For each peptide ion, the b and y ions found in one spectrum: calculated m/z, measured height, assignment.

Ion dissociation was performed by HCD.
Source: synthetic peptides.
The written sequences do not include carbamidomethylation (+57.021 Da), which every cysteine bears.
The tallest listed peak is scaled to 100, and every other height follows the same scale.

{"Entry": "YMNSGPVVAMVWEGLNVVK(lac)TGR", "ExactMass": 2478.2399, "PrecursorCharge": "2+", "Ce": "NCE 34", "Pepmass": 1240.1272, "mass": [175.119, 232.140, 295.111, 333.188, 409.154, 496.186, 533.304, 632.373, 731.441, 749.329, 845.484, 1015.589, 1144.632, 1330.711, 1429.780, 1560.820, 1631.857, 1730.926, 1927.047, 1984.068], "abundance": [12, 10, 10, 18, 6, 4, 21, 19, 6, 6, 17, 56, 31, 100, 48, 47, 96, 29, 12, 7], "assignment": ["y1", "y2", "b2", "y3", "b3", "b4", "y4", "y5", "y6", "b7", "y7", "y9", "y10", "y11", "y12", "y13", "y14", "y15", "y17", "y18"]}

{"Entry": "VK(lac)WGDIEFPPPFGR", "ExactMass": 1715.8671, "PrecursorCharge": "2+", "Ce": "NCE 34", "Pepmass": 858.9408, "mass": [175.119, 232.140, 300.192, 379.209, 476.262, 486.271, 543.293, 573.314, 658.320, 670.367, 817.436, 900.446, 946.478, 1047.515, 1059.562, 1174.589, 1231.611, 1417.690], "abundance": [13, 5, 58, 2, 10, 9, 4, 24, 3, 100, 36, 1, 30, 2, 23, 12, 40, 59], "assignment": ["y1", "y2", "b2", "y3", "y4", "b3", "b4", "y5", "b5", "y6", "y7", "b7", "y8", "b8", "y9", "y10", "y11", "y12"]}

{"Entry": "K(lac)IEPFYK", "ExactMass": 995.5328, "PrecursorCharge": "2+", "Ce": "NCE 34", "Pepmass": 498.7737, "mass": [147.113, 310.176, 314.207, 342.174, 443.250, 457.245, 540.303, 554.297, 683.340, 687.371, 796.424, 850.435], "abundance": [44, 71, 34, 2, 29, 21, 5, 100, 44, 4, 34, 2], "assignment": ["y1", "y2", "b2", "y5++", "b3", "y3", "b4", "y4", "y5", "b5", "y6", "b6"]}

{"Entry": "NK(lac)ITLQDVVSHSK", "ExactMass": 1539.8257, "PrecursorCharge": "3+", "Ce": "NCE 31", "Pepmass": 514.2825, "mass": [147.113, 229.622, 234.145, 279.156, 315.166, 321.695, 371.204, 385.724, 386.203, 428.250, 450.233, 458.236, 506.775, 529.298, 542.306, 557.299, 557.304, 613.841, 642.382, 654.351, 656.373, 770.441, 771.400, 885.468, 899.458, 984.536, 1012.542, 1113.590, 1226.674], "abundance": [46, 2, 28, 9, 92, 1, 48, 4, 7, 43, 11, 52, 17, 59, 2, 100, 100, 10, 18, 2, 29, 3, 69, 16, 17, 1, 11, 10, 1], "assignment": ["y1", "y4++", "y2", "y5++", "b2", "b5++", "y3", "b6++", "y7++", "b3", "y8++", "y4", "y9++", "b4", "b9++", "y10++", "y5", "y11++", "b5", "b11++", "y6", "b6", "y7", "b7", "y8", "b8", "y9", "y10", "y11"]}

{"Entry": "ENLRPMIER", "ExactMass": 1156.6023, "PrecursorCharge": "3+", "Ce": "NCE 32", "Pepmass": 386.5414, "mass": [175.119, 209.126, 244.093, 304.162, 323.173, 371.189, 401.224, 417.246, 457.766, 492.253, 513.278, 514.787, 548.286, 645.339, 741.371, 854.455, 983.498], "abundance": [64, 3, 3, 48, 46, 1, 100, 91, 80, 1, 3, 36, 42, 94, 2, 1, 1], "assignment": ["y1", "y3++", "b2", "y2", "y5++", "b6++", "y6++", "y3", "y7++", "b8++", "b4", "y8++", "y4", "y5", "b6", "b7", "b8"]}

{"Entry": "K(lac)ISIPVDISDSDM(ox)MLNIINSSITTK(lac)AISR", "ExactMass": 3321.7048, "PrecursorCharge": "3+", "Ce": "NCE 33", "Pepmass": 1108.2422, "mass": [175.119, 201.123, 262.151, 314.207, 375.235, 401.239, 446.272, 514.324, 646.388, 710.445, 738.425, 747.436, 825.472, 848.484, 938.556, 961.568, 980.984, 1048.600, 1135.632, 1249.675, 1342.674, 1362.759, 1475.843, 1589.886, 1702.970], "abundance": [21, 5, 21, 54, 17, 54, 25, 21, 14, 5, 5, 17, 7, 64, 5, 31, 5, 39, 39, 100, 5, 97, 19, 30, 5], "assignment": ["y1", "b3++", "y2", "b2", "y3", "b3", "y4", "b4", "y5", "b6", "y13++", "y6", "b7", "y7", "b8", "y8", "b17++", "y9", "y10", "y11", "b12", "y12", "y13", "y14", "y15"]}

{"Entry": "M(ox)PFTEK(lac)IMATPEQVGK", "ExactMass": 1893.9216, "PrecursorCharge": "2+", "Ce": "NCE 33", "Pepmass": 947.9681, "mass": [147.113, 204.134, 245.095, 303.203, 392.164, 431.261, 493.212, 560.304, 622.254, 657.357, 758.404, 822.370, 829.441, 874.450, 935.454, 960.482, 1066.495, 1073.566, 1137.532, 1238.580, 1273.682, 1402.725, 1503.772, 1650.841], "abundance": [9, 26, 17, 19, 23, 13, 8, 4, 6, 100, 28, 13, 26, 2, 11, 47, 5, 30, 3, 3, 15, 10, 12, 3], "assignment": ["y1", "y2", "b2", "y3", "b3", "y4", "b4", "y5", "b5", "y6", "y7", "b6", "y8", "y15++", "b7", "y9", "b8", "y10", "b9", "b10", "y11", "y12", "y13", "y14"]}

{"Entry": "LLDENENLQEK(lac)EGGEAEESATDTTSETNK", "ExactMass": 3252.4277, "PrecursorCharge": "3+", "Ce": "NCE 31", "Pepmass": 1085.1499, "mass": [131.081, 147.113, 227.175, 261.156, 342.202, 362.203, 491.246, 578.278, 679.326, 714.330, 780.373, 792.873, 806.845, 828.373, 835.355, 895.400, 921.424, 941.457, 996.448, 1028.445, 1069.516, 1092.967, 1154.517, 1198.559, 1283.560, 1398.675, 1412.602, 1483.639, 1612.682, 1641.760, 1669.703, 1770.803], "abundance": [5, 25, 5, 41, 18, 53, 16, 55, 72, 18, 39, 4, 7, 6, 2, 82, 12, 13, 81, 7, 45, 11, 100, 10, 34, 33, 2, 42, 2, 6, 2, 11], "assignment": ["y2++", "y1", "b2", "y2", "b3", "y3", "y4", "y5", "y6", "b6", "y7", "b13++", "y15++", "b7", "y16++", "y8", "b16++", "b8", "y9", "y19++", "b9", "y20++", "y11", "b10", "y12", "b11", "y13", "y14", "y15", "b14", "y16", "b15"]}

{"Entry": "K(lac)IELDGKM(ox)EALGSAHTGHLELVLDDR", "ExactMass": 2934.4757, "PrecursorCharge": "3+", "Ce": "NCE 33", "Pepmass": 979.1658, "mass": [175.119, 314.207, 430.230, 443.250, 502.260, 556.334, 583.812, 617.325, 671.361, 728.383, 738.384, 1132.555, 1166.616, 1311.645, 1475.760], "abundance": [35, 25, 1, 67, 19, 11, 2, 34, 7, 40, 33, 100, 13, 3, 64], "assignment": ["y1", "b2", "y7++", "b3", "b8++", "b4", "y10++", "y5", "b5", "b6", "y13++", "b9", "y10", "y24++", "y13"]}

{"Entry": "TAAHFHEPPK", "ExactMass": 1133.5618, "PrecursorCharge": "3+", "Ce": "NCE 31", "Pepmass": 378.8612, "mass": [147.113, 171.113, 173.092, 244.129, 244.166, 264.632, 304.164, 341.218, 377.698, 381.188, 397.683, 446.227, 470.261, 481.746, 517.264, 528.257, 607.320, 665.315, 754.388, 794.358, 891.447, 962.484], "abundance": [100, 2, 33, 5, 30, 1, 26, 90, 9, 6, 11, 67, 12, 40, 46, 7, 8, 14, 23, 4, 1, 1], "assignment": ["y1", "y3++", "b2", "b3", "y2", "b5++", "y5++", "y3", "y6++", "b4", "b7++", "y7++", "y4", "y8++", "y9++", "b5", "y5", "b6", "y6", "b7", "y7", "y8"]}

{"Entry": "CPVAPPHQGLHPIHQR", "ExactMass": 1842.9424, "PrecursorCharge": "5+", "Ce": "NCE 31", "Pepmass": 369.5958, "mass": [152.092, 175.119, 217.463, 220.622, 258.091, 277.164, 303.178, 325.690, 357.159, 362.537, 394.220, 398.866, 408.223, 431.217, 440.236, 440.574, 450.762, 472.724, 472.925, 479.272, 496.604, 525.249, 529.266, 543.302, 553.320, 597.795, 611.831, 622.302, 650.373, 660.358, 708.884, 787.432, 842.463, 900.516, 957.538], "abundance": [1, 69, 8, 8, 9, 4, 29, 100, 46, 4, 18, 1, 41, 3, 52, 43, 3, 5, 85, 13, 6, 8, 4, 22, 10, 2, 24, 5, 44, 44, 9, 1, 2, 1, 1], "assignment": ["y2++", "y1", "y5+++", "y3++", "b2", "y4++", "y2", "y5++", "b3", "y9+++", "y6++", "b11+++", "y10+++", "b12+++", "y3", "y11+++", "y7++", "b9++", "y12+++", "y8++", "y13+++", "b5", "b10++", "y9++", "y4", "b11++", "y10++", "b6", "y5", "y11++", "y12++", "y6", "y15++", "y7", "y8"]}